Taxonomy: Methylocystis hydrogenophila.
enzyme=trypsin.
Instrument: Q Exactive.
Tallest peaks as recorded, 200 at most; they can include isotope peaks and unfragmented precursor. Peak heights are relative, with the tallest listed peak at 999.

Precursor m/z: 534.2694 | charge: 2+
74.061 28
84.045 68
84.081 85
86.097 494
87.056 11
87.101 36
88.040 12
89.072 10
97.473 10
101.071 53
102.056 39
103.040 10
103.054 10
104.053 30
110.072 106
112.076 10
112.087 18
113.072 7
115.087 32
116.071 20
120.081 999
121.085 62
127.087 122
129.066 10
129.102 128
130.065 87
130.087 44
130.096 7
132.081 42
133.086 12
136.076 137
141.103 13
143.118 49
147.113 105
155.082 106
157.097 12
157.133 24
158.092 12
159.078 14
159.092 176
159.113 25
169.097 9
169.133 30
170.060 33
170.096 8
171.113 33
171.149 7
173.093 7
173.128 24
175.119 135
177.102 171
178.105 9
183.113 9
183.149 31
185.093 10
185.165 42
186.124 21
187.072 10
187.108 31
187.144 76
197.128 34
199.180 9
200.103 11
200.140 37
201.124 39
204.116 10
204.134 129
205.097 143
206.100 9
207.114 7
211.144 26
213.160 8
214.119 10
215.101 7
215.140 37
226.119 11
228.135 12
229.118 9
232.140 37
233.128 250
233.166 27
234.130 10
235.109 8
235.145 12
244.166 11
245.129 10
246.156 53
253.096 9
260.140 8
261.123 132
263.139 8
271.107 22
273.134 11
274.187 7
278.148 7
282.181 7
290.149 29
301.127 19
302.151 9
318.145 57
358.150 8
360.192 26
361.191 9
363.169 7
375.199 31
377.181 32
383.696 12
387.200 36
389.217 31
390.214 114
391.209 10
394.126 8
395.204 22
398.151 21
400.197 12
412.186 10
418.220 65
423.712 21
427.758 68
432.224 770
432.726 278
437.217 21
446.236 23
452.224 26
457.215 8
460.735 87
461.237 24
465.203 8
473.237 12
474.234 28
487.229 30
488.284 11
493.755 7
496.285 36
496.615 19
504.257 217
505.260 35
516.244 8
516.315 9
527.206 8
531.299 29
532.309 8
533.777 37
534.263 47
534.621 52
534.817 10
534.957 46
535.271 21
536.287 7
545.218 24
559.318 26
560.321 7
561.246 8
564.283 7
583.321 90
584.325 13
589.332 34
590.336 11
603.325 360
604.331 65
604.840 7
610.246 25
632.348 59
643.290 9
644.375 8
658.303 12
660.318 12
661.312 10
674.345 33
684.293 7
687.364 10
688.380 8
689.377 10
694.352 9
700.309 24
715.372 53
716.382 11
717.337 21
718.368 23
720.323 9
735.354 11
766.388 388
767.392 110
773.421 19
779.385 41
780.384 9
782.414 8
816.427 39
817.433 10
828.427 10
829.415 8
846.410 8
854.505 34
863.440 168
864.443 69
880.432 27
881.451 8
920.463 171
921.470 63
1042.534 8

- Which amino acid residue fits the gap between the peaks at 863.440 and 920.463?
  The interval measures 57.023 and matches glycine (G), residue mass 57.021.

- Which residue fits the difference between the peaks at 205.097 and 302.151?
  The residue matching the gap of 97.054 is proline (P), residue mass 97.053.

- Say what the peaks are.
  147.113,y1 +K
204.134,y2 +G
390.214,y3 +W
504.257,y4 +N
603.325,y5 +V
766.388,y6 +Y
383.696,y6 2+
863.440,y7 +P
432.224,y7 2+
920.463,y8 +G
460.735,y8 2+
205.097,b2 +FG
302.151,b3 +P
564.283,b5 +YV
129.102,y1-H2O
130.087,y1-NH3
186.124,y2-H2O
187.108,y2-NH3
487.229,y4-NH3
846.410,y7-NH3
423.712,y7-NH3 2+
452.224,y8-NH3 2+
660.318,b6-H2O
177.102,a2
536.287,a5
127.087,internal-GP-CO
155.082,internal-GP
214.119,internal-VN
233.128,internal-PY-CO
235.145,internal-YV-CO
261.123,internal-PY
263.139,internal-YV
273.134,internal-NW-CO
301.127,internal-NW
318.145,internal-GPY
358.150,internal-NWG
360.192,internal-PYV
377.181,internal-YVN
400.197,internal-VNW
474.234,internal-PYVN
717.337,internal-PYVNWG
84.081,Imm-K-NH3
87.056,Imm-N
120.081,Imm-F
136.076,Imm-Y
159.092,Imm-W
121.085,Imm-F 13C
178.105,a2 13C
206.100,b2 13C
234.130,internal-PY-CO 13C
432.726,y7 2+ 13C
461.237,y8 2+ 13C
505.260,y4 13C
604.331,y5 13C
767.392,y6 13C
864.443,y7 13C
921.470,y8 13C

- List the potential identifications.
  * FGPYVNWGK - 99%

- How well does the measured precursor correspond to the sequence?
  The calculated m/z equals 534.2691; accordingly, the error equals +0.6 ppm.

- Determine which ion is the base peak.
  The peak at m/z 120.081 comes from Imm-F, that is, the immonium ion of phenylalanine.

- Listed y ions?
  y1, y2, y3, y4, y5, y6, y7 and y8.

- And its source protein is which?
  DNA topoisomerase 1 (topA, A0A9W6LSQ6, Methylocystis echinoides), residues 803 to 811 (not unique: other genes encoding it, 1).